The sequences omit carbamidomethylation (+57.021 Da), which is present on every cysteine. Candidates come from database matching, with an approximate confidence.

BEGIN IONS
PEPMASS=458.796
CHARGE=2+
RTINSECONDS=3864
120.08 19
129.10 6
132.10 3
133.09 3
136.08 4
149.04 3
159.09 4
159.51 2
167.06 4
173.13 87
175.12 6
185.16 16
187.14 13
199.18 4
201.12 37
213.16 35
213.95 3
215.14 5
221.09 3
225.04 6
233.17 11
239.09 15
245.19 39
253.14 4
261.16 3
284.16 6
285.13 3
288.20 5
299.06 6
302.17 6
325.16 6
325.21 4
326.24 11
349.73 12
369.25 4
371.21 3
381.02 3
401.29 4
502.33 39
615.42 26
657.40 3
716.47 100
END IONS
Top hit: SLTLTLLR, confident, 99%
Mods: none | Elemental formula: C41H77N11O12 | Bonds covered: 6 of 7 | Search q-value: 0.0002 | From protein: Intercellular adhesion molecule 5 (ICAM5, Q9UMF0) | Position in protein: 152-159 | Observed mass: 915.577 Da | Termini: one end was not made by the enzyme
Fragment annotation: 173.13: a2, 175.12: y1, 187.14: internal-LT-CO, 201.12: b2, 215.14: internal-LT, 284.16: b3-H2O, 288.20: y2, 302.17: b3, 349.73: y6-H2O^2+, 401.29: y3, 502.33: y4, 615.42: y5, 716.47: y6

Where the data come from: The sample analysed here came from Homo sapiens. Sample conditions: material: tracheal aspirate; clinical group: intubated premature infant with lung injury. Proteolysis was carried out with trypsin. Acquired on Q Exactive with HCD.